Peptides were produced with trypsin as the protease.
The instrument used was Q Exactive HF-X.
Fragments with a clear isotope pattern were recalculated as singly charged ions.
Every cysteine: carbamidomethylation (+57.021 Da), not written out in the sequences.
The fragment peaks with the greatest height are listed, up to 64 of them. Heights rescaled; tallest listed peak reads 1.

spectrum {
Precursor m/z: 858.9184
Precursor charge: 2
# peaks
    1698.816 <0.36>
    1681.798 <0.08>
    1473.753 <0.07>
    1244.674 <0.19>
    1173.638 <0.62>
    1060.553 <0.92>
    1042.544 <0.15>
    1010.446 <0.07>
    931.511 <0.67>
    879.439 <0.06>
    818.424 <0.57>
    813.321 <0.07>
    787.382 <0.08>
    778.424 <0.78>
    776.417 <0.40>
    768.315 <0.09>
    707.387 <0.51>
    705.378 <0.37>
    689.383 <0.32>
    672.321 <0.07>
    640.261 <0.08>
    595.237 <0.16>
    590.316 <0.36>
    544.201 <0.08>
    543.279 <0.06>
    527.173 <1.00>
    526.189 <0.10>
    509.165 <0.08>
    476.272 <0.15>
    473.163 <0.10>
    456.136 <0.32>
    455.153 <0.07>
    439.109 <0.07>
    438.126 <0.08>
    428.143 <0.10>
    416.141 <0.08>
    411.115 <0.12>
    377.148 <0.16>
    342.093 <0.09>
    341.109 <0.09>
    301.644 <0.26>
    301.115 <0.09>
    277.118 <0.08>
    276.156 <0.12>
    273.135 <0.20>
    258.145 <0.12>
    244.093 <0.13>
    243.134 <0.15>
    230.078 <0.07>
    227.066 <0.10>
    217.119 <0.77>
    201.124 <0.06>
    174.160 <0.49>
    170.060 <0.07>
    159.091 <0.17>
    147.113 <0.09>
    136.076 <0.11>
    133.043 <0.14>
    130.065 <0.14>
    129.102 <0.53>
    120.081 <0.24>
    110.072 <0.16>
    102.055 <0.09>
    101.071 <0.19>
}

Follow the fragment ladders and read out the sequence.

Precursor (2+) at m/z 858.9184: neutral mass 1715.822 Da.

The y ions, taken from the C-terminus, build up from water plus a proton (19.018):
y1 147.113: +128.095 = K
y2 276.156: +129.043 = E
y4 476.272: +200.116 = possibly L/I + S, or T + V (order not shown)
y5 590.316: +114.044 = N
y6 689.383: +99.067 = V
y7 818.424: +129.041 = E
y8 931.511: +113.087 = L/I
y9 1060.553: +129.042 = E
y10 1173.638: +113.085 = L/I
y11 1244.674: +71.036 = A
y13 1473.753: +229.079 = possibly D + N (order not shown)
Delta (MH+ - last y): 243.08 = possibly D + Q, or E + N (order not shown)

b series (read from the N-terminus; start 1.007, a proton):
b2 244.093: +243.086 = possibly D + Q, or E + N, or G + W (order not shown)
b4 473.163: +229.070 = possibly D + N (order not shown)
b5 544.201: +71.038 = A

From these steps alone: <gap 243.086><gap 229.070>ALELEVN<gap 200.116>EK. Each L may be isoleucine.

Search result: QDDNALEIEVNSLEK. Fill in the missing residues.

Gap 243.086 -> QD (243.086)
Gap 229.070 -> DN (229.070)
Gap 200.116 -> SL (200.116)
Its calculated mass is 1715.821 Da, and the precursor gives 1715.822.

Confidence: 0.99
Fragment matches: [(101.07, "a1"), (102.06, "E immonium"), (129.10, "y1-H2O"), (147.11, "y1"), (201.12, "int(SL)"), (227.07, "b2-NH3"), (230.08, "int(DN)"), (243.13, "int(LE)"), (244.09, "b2"), (258.15, "y2-H2O"), (276.16, "y2"), (301.12, "int(DNA)"), (341.11, "b3-H2O"), (342.09, "b3-NH3"), (416.14, "int(DDNA)"), (455.15, "b4-H2O"), (456.14, "b4-NH3"), (473.16, "b4"), (476.27, "y4"), (526.19, "b5-H2O"), (527.17, "b5-NH3"), (544.20, "b5"), (590.32, "y5"), (640.26, "b6-NH3"), (689.38, "y6"), (768.32, "b7-H2O"), (818.42, "y7"), (931.51, "y8"), (1010.45, "b9-H2O"), (1042.54, "y9-H2O"), (1060.55, "y9"), (1173.64, "y10"), (1244.67, "y11"), (1473.75, "y13")]